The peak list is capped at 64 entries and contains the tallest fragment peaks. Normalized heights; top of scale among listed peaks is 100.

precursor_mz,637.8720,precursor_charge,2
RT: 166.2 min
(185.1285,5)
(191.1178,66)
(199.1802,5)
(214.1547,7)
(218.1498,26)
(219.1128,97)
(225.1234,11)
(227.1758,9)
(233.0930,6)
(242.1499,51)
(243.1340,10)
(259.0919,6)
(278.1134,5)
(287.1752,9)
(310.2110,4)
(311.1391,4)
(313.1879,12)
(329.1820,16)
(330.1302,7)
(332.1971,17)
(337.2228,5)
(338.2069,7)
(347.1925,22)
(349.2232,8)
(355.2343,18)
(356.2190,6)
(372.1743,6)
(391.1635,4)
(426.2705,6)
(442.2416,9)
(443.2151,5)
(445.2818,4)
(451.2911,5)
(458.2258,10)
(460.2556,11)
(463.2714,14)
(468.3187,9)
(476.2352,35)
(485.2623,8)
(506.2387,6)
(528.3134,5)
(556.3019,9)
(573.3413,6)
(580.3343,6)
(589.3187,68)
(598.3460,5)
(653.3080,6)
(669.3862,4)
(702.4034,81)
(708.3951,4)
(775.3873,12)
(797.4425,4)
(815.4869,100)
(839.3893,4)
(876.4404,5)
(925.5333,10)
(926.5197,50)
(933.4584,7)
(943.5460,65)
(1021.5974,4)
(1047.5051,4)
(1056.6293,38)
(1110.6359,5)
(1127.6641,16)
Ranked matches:
1. FAIQLLLEEAK: 0.99
Modified residues: none; Molecular formula: C60H99N13O17; Calculated mass: 1273.7282 Da; Share of listed intensity explained: 87%; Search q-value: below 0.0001; Residues the ladder does not order: A10-K11
Identified fragments:
(185.1285,5) int. AI
(191.1178,66) a2
(199.1802,5) int. LL-CO
(214.1547,7) int. IQ-CO
(218.1498,26) y2
(219.1128,97) b2
(225.1234,11) int. LE-H2O
(227.1758,9) int. LL
(233.0930,6) none
(242.1499,51) int. IQ
(243.1340,10) int. LE
(259.0919,6) int. EE
(278.1134,5) none
(287.1752,9) none
(310.2110,4) none
(311.1391,4) none
(313.1879,12) int. AIQ
(329.1820,16) y3-H2O
(330.1302,7) int. EEA
(332.1971,17) b3
(337.2228,5) none
(338.2069,7) int. LLE-H2O
(347.1925,22) y3
(349.2232,8) none
(355.2343,18) int. IQL
(356.2190,6) int. LLE
(372.1743,6) int. LEE
(391.1635,4) none
(426.2705,6) int. AIQL
(442.2416,9) b4-H2O
(443.2151,5) int. LEEA
(445.2818,4) none
(451.2911,5) none
(458.2258,10) y4-H2O
(460.2556,11) b4
(463.2714,14) y8-H2O++
(468.3187,9) int. IQLL
(476.2352,35) y4
(485.2623,8) int. LLEE
(506.2387,6) none
(528.3134,5) none
(556.3019,9) none
(573.3413,6) b5
(580.3343,6) none
(589.3187,68) y5
(598.3460,5) none
(653.3080,6) none
(669.3862,4) none
(702.4034,81) y6
(708.3951,4) none
(775.3873,12) none
(797.4425,4) none
(815.4869,100) y7
(839.3893,4) none
(876.4404,5) none
(925.5333,10) y8-H2O
(926.5197,50) y8-NH3
(933.4584,7) none
(943.5460,65) y8
(1021.5974,4) none
(1047.5051,4) none
(1056.6293,38) y9
(1110.6359,5) none
(1127.6641,16) y10

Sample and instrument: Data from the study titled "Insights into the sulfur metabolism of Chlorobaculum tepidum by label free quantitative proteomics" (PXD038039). Material from Chlorobaculum tepidum TLS was analysed. Protein digestion was performed with trypsin. Peptide fragmentation: HCD.